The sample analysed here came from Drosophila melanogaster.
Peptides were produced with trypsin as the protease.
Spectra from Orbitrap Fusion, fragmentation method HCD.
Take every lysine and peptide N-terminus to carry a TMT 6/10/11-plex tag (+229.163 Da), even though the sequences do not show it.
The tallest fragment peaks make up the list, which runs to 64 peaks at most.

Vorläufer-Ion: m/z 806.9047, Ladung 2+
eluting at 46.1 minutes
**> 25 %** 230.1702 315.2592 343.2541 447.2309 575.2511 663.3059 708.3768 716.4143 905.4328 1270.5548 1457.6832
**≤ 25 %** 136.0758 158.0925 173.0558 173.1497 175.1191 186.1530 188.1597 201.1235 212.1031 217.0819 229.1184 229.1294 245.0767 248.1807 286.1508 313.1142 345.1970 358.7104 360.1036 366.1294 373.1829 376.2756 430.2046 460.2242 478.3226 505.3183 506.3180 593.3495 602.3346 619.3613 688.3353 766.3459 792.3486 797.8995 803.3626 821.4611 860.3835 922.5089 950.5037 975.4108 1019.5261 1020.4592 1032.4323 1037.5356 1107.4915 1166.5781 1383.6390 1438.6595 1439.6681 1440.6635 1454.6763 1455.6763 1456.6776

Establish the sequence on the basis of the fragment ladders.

The precursor ion (m/z 806.9047, charge 2+) has a neutral mass of 1611.795 Da.

y series from the C-terminal end, starting value H2O + H+ (19.018):
y1 175.1191: +156.1013 = R
y ion 447.2309: +272.1118 = an unresolved gap
y ion 663.3059: +216.0750 = a gap that fits C + L/I, or D + T, or E + S (order open)
y ion 792.3486: +129.0427 = E
y ion 905.4328: +113.0842 = L/I
y ion 1020.4592: +115.0264 = D
y ion 1107.4915: +87.0323 = S
y ion 1270.5548: +163.0633 = Y
End of the y ladder to MH+: 342.25 = L/I with the terminal +229.16

b series, N-terminal residue first, counted from a proton (1.007):
b1 343.2541: +342.2468 = L/I with the terminal +229.16
b2 506.3180: +163.0639 = Y
b3 593.3495: +87.0315 = S
b4 708.3768: +115.0273 = D
b5 821.4611: +113.0843 = L/I
b6 950.5037: +129.0426 = E
b7 1037.5356: +87.0319 = S
b8 1166.5781: +129.0425 = E

Together the steps give LYSDLESE(272.1118 Da)R, with each open stretch written as its mass. Each L may be isoleucine.

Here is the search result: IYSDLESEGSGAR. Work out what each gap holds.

272.1118: GSGA, 272.112 by calculation
Calculated mass 1611.794 Da; observed 1611.795 Da.

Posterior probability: 99%
Fragment assignments: 230.17 [intact tag], 905.43 [y9], 708.38 [b4], 343.25 [b1], 315.26 [a1], 1270.55 [y12], 447.23 [y5], 663.31 [y7], 175.12 [y1], 950.50 [b6], 506.32 [b2], 821.46 [b5], 1107.49 [y11], 158.09 [y1-NH3], 1020.46 [y10], 1037.54 [b7], 286.15 [y3-NH3], 797.90 [precursor-H2O(2+)], 430.20 [y5-NH3], 593.35 [b3], 366.13 [internal-YSD], 792.35 [y8], 1166.58 [b8], 217.08 [internal-ES], 229.13 [y2-NH3], 136.08 [imm(Y)], 922.51 [a6], 201.12 [internal-DL-CO], 478.32 [a2], 1019.53 [b7-H2O], 229.12 [internal-DL], 373.18 [y4-NH3]